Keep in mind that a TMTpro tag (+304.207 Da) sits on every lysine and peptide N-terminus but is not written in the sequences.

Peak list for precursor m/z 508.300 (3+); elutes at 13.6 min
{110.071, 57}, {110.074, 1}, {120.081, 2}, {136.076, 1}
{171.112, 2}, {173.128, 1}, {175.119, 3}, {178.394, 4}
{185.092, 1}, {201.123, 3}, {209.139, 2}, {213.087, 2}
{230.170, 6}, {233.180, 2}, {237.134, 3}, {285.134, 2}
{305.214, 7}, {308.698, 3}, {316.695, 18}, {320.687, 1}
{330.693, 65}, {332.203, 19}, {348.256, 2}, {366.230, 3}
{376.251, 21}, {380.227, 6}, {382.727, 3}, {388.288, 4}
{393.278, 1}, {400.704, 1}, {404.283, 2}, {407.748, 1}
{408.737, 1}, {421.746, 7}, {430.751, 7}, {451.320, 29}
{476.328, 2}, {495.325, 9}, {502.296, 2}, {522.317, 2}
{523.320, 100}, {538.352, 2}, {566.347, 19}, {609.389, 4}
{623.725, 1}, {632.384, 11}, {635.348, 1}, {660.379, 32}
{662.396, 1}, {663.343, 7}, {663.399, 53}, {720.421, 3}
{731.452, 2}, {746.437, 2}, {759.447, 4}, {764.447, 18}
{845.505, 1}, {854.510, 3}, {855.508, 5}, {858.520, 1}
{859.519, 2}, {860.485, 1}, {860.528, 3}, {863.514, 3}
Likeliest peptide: AFHVTPDK 0.99
PTMs: only the fixed ones
Molecular formula: C58[13C]14H113N13[15N]4O18
Share of listed intensity explained: 84%
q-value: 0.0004
Protein match: Serine hydroxymethyltransferase, cytosolic (SHM2, P37291)
Species: Saccharomyces cerevisiae
Precursor neutral mass: 1521.878 Da
Order not fixed by the main ion series: none
Ions assigned: y1 at 451.320 | y2 at 566.347 | y3 at 663.399 | y3(2+) at 332.203 | y4 at 764.447 | y4(2+) at 382.727 | y5 at 863.514 | b1 at 376.251 | b2 at 523.320 | b3 at 660.379 | b3(2+) at 330.693 | b4 at 759.447 | b4(2+) at 380.227 | b5(2+) at 430.751 | y4-H2O at 746.437 | y5-H2O at 845.505 | b5-H2O(2+) at 421.746 | a1 at 348.256 | a2 at 495.325 | a3 at 632.384 | a4 at 731.452 | p-H2O(3+) at 502.296 | int(VT-CO) at 173.128 | int(PD-CO) at 185.092 | int(VT) at 201.123 | int(HV-CO) at 209.139 | int(PD) at 213.087 | int(HV) at 237.134 | int(FH) at 285.134 | imm H at 110.071 | imm F at 120.081 | cleaved tag at 305.214

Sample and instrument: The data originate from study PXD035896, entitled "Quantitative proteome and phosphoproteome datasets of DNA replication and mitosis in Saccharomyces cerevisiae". Species: Saccharomyces cerevisiae. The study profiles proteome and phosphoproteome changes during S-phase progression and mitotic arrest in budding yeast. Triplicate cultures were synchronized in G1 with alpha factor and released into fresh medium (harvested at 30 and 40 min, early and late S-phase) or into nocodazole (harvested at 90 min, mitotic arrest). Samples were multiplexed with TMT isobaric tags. Recorded for this sample: strain: W303; material: cells; genotype: wild type; medium: YEPD (yeast extract, peptone, glucose); method: TMT isobaric labelling. The peptides come from proteins digested with trypsin. Fragmentation type: HCD.